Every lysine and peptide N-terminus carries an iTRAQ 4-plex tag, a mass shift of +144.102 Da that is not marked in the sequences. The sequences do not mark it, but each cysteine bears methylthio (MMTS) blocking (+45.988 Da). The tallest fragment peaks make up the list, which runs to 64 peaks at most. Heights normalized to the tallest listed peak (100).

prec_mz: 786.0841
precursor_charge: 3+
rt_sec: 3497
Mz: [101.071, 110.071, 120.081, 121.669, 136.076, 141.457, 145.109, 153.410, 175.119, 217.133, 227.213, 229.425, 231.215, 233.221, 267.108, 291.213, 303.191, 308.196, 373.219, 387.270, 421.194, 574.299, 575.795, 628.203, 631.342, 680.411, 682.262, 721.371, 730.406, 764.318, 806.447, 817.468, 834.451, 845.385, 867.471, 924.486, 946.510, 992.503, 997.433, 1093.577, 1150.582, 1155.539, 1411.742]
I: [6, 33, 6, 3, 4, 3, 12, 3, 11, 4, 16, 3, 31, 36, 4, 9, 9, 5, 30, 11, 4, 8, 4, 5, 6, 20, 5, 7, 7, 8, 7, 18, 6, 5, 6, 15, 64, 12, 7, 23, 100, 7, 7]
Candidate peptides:
#1 LDPPLHEFLPEGHVEDIVR	confident
Mods: only the fixed ones | Monoisotopic mass: 2355.2345 Da | Mass error: -1.7 ppm | Share of listed intensity explained: 65% | Cleavages seen: 12 of 18 | Observed mass: 2355.230 Da | Peptide ends: one end was not made by the enzyme | Residues whose order the peaks leave open: L1-D2, P3-L5, P10-E11, E15-D16, I17-V18
Fragment ions:
- immonium H, 110.07
- immonium F, 120.08
- intact tag, 145.11
- y1, 175.12
- HE internal, 267.11
- PPL internal, 308.20
- b2, 373.22
- y3, 387.27
- PPLHE internal, 574.30
- y10^2+, 575.80
- y5, 631.34
- b5, 680.41
- y6, 730.41
- b6, 817.47
- y7, 867.47
- y8, 924.49
- b7, 946.51
- b8, 1093.58
- y10, 1150.58

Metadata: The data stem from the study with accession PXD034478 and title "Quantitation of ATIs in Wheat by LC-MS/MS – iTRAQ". The study's record names Triticum aestivum and Triticum turgidum subsp. durum. Amylase/trypsin inhibitors (ATIs) were silenced in common wheat (Bobwhite, by RNAi) and durum wheat (Svevo, by CRISPR-Cas9 editing), and controls and silenced lines were compared by several LC-MS/MS quantitation approaches. In this iTRAQ dataset each durum or common wheat repetition combined the control cultivar (two channels) and one silenced line (two channels) in a 4-plex, fractionated into 12 high-pH fractions. Sample conditions: material: wholemeal flour (grain); extract: total extractable protein (50% 1-propanol, Tris-HCl, DTT), tryptic peptides; itraq mix: control cultivar (114, 116) and ATI-silenced line (115, 117). Digestion protease: trypsin. Mass spectrometer used: Q Exactive HF.